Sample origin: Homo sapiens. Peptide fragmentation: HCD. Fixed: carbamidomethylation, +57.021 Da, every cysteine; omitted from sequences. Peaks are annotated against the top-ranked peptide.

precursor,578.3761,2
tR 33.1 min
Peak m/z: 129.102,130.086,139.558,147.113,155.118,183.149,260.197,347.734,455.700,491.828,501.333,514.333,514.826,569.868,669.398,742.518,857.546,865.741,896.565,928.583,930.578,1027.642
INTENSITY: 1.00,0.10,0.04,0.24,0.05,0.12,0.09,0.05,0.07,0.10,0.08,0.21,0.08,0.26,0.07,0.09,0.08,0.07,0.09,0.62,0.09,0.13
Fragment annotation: 129.10 = y(1)-H2O; 130.09 = y(1)-NH3; 147.11 = y(1); 260.20 = y(2); 514.33 = y(9)++; 569.87 = precursor-NH3++; 742.52 = y(6); 857.55 = y(7); 896.57 = b(8); 928.58 = y(8); 1027.64 = y(9)
Sequence: KVADKIQLIK
Confidence: firm
Calculated mass: 1154.7387 Da
Precursor error: -0.9 ppm
Intensity explained: 78%
Bonds covered: 6 of 9
Protein: Phosphoglycerate kinase 2 (PGK2, P07205)
Organism: Homo sapiens
Order taken from the database: K5-L8